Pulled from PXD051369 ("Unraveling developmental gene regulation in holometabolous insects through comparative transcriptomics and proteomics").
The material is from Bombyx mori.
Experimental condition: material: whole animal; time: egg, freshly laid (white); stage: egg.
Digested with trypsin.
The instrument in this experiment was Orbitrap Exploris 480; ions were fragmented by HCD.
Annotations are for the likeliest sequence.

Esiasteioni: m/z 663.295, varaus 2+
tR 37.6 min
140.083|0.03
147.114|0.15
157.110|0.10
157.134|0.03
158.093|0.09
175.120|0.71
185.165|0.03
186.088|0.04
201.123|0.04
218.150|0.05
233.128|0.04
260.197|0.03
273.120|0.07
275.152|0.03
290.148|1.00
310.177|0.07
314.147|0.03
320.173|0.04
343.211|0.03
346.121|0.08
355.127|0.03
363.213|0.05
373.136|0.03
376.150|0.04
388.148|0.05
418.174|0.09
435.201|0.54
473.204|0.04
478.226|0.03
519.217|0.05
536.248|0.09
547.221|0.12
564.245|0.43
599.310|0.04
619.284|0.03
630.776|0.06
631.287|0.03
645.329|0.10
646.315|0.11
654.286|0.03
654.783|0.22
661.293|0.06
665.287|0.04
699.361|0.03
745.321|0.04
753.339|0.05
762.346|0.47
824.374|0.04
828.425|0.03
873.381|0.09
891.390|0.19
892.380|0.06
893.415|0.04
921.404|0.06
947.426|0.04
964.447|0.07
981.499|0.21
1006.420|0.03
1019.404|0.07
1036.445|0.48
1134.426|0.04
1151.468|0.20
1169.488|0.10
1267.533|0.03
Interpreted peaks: y1 175.120, y2 290.148, y5 665.287, y6 762.346, y7 891.390, y8 1006.420, y9 1169.488, b2 320.173, b3 435.201, b4 564.245, b5 661.293, b7 921.404, b8 1036.445, b9 1151.468, y1-H2O 157.110, y1-NH3 158.093, y2-NH3 273.120, y3-NH3 388.148, y6-NH3 745.321, y7-H2O 873.381, b3-NH3 418.174, b4-NH3 547.221, b8-NH3 1019.404, a4 536.248, a7 893.415, prec-H2O^2 654.286, prec-NH3^2 654.783, internal PYD 376.150, internal PPYD 473.204
Leading candidate: RYDEPPYDDR
Match confidence: 99%
PTMs: none
Molecular formula: C57H80N16O21
Theoretical neutral mass: 1324.5684 Da
Bonds covered: 8 of 9
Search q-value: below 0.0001
Precursor neutral mass: 1324.575 Da
Residues whose order the peaks leave open: P6-Y7